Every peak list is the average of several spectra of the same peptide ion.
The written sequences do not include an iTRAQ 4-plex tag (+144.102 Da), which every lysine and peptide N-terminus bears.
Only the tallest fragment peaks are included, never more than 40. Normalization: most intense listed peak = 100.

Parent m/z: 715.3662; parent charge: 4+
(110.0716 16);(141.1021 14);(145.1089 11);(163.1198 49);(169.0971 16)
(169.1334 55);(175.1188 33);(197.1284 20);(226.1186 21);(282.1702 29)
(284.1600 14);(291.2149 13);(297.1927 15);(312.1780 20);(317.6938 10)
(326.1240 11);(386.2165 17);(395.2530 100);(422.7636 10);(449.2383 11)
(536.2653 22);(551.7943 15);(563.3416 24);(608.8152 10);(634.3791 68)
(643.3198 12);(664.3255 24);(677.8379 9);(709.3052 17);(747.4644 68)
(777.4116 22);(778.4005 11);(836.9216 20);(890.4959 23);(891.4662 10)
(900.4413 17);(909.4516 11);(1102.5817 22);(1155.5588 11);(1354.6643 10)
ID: HIPAALPVSGTLSSS(+79.97)NPDLLQSHHR (confidence 45%); alternatively HIPAALPVSGTLSS(+79.97)SNPDLLQSHHR (confidence 15%); alternatively HIPAALPVSGTLS(+79.97)SSNPDLLQSHHR (confidence 15%); alternatively HIPAALPVS(+79.97)GTLSSSNPDLLQSHHR (confidence 15%)
Protein: Rap guanine nucleotide exchange factor 2 (Rapgef2, Q8CHG7)
Peak labels, assuming the first: 110.0716 H immonium; 141.1021 internal PA-CO; 145.1089 intact tag; 169.0971 internal PA; 169.1334 internal PV-CO; 175.1188 y1; 197.1284 internal PV; 282.1702 b1; 284.1600 internal PVS; 312.1780 y2; 317.6938 b5++; 395.2530 b2; 422.7636 b7++; 449.2383 y3; 536.2653 y4; 551.7943 y9++; 563.3416 b4; 608.8152 y10++; 634.3791 b5; 643.3198 y11-H3PO4++; 664.3255 y5; 747.4644 b6; 777.4116 y6; 890.4959 y7; 909.4516 y17-H3PO4++; 1102.5817 y9

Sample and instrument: Species of origin: Mus musculus. Note that fragmentation was by HCD.